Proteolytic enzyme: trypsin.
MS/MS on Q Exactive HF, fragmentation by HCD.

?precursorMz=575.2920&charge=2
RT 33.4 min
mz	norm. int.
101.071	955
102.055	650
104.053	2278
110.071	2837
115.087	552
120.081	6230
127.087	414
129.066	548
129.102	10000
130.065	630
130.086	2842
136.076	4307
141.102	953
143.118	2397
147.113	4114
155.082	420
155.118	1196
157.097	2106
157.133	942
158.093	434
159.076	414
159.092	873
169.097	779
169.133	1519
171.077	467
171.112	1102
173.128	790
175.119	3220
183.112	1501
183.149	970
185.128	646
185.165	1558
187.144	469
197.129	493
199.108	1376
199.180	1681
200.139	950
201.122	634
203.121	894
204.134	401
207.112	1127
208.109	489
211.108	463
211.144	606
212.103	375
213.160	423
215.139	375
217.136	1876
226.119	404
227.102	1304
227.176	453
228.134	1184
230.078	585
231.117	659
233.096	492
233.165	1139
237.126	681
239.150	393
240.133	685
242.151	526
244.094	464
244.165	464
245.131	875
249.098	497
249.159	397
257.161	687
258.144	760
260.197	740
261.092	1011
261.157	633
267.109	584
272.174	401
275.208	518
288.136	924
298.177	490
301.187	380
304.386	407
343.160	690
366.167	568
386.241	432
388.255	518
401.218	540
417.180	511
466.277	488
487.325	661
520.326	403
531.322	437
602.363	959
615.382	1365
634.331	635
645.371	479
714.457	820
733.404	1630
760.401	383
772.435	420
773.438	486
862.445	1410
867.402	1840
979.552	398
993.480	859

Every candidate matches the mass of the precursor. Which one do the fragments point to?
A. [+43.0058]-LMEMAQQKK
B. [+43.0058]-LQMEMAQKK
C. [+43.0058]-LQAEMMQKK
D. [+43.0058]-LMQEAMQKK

Answer: A, [+43.0058]-LMEMAQQKK. Matched b and y ions stand at 10 for A, 4 for B, 4 for C and 6 for D.

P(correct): 0.90
Peak labels: 101.071 is imm Q | 102.055 is imm E | 104.053 is imm M | 129.102 is a1 | 130.086 is y1-NH3 | 147.113 is y1 | 157.097 is b1 | 275.208 is y2 | 288.136 is b2 | 386.241 is y3-NH3 | 417.180 is b3 | 531.322 is y4 | 602.363 is y5 | 733.404 is y6 | 862.445 is y7 | 993.480 is y8